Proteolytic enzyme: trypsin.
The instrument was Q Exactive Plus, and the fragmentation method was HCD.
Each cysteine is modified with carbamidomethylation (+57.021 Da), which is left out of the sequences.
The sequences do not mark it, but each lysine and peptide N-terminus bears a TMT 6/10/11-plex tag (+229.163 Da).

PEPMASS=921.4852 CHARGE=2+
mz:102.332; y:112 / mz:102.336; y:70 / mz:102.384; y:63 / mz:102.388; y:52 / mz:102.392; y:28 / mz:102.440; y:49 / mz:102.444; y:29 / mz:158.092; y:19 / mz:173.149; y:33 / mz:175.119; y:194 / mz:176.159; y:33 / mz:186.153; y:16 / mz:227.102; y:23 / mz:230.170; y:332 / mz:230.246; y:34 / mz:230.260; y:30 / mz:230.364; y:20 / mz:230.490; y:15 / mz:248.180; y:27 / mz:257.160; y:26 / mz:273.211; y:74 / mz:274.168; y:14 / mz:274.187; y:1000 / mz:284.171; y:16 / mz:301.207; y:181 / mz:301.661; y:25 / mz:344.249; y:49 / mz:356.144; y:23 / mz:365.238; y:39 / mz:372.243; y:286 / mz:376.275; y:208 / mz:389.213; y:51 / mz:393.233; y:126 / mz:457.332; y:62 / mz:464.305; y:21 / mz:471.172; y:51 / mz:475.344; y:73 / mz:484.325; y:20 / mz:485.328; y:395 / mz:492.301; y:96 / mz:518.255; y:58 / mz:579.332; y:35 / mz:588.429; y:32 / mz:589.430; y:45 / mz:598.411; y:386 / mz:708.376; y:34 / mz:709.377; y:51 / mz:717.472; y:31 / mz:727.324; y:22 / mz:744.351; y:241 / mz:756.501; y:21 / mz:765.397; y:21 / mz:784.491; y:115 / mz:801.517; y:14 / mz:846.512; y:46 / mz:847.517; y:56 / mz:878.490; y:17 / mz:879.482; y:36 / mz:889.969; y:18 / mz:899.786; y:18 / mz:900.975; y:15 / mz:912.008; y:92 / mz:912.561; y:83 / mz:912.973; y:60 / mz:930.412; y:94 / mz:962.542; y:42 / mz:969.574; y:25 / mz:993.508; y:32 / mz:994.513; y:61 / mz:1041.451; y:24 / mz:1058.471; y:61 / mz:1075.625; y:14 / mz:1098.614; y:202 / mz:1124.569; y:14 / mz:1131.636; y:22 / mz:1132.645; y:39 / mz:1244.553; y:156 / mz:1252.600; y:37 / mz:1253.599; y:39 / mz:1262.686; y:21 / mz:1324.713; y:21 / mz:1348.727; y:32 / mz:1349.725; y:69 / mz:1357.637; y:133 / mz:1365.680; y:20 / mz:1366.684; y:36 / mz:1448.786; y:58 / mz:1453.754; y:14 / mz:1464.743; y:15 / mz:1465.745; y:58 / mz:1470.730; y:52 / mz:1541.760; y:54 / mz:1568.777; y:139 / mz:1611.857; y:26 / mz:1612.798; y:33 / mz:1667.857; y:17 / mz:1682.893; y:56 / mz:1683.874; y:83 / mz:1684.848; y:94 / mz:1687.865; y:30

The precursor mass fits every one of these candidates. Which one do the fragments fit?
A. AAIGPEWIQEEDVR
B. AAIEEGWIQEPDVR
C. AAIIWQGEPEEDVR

Best fit: C

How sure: very high
Fragment matches: y1 175.12; y2 274.19; y3 389.21; y4 518.26; y6 744.35; y8 930.41; y9 1058.47; y10 1244.55; y11 1357.64; y12 1470.73; y13 1541.76; b1 301.21; b2 372.24; b3 485.33; b4 598.41; b5 784.49; b7 969.57; b8 1098.61; b10 1324.71; b11 1453.75; b12 1568.78; b13 1667.86; y1-NH3 158.09; y2-NH3 257.16; y6-NH3 727.32; y9-NH3 1041.45; a1 273.21; a2 344.25; a3 457.33; a5 756.50; prec-NH3^2+ 912.97; int(EP) 227.10; int(EPE) 356.14; int(PEED) 471.17; tag ion 230.17
Likely co-fragmented peptide: YVSEGIDEEIVK, charge 2, m/z 920.01; its peaks: y1 376.28; y2 475.34; b2 492.30; b3 579.33; y3 588.43; b4 708.38; y4 717.47; b5 765.40; y5 846.51; b7 993.51